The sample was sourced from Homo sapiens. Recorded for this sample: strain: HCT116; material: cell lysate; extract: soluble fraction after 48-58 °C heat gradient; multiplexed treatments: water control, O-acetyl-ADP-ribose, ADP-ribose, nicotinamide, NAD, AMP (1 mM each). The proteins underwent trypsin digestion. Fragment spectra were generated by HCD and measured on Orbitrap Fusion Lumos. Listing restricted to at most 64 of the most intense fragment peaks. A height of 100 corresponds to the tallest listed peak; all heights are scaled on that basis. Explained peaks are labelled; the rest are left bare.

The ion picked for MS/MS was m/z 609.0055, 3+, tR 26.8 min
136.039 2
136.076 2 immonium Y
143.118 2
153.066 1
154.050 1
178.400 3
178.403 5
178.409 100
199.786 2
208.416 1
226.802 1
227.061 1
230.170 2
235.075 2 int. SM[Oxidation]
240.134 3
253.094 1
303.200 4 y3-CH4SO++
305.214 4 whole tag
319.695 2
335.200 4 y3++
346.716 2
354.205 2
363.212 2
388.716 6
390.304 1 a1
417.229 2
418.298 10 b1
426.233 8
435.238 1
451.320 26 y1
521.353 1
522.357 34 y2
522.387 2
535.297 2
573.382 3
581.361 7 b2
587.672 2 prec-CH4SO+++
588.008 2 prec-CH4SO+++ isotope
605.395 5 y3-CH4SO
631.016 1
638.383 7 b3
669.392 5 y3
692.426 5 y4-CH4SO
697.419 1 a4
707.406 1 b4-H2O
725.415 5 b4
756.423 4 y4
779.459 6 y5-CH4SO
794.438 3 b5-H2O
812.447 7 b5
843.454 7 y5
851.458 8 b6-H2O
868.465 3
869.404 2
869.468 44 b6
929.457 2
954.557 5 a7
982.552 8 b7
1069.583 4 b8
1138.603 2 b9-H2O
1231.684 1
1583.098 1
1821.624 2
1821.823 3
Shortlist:
1. [TMTpro]-LYGSSGISSM[Oxidation]AK[TMTpro] (very strong)
Modifications: a TMTpro tag on the N-terminus, oxidation on M10 and a TMTpro tag on K12
Mass error: -0.1 ppm
Share of listed intensity explained: 57%
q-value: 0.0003
Protein match: Protocadherin Fat 1 (FAT1, Q14517)
Protein positions: 231-242
Species: Homo sapiens
Order not fixed by the main ion series: none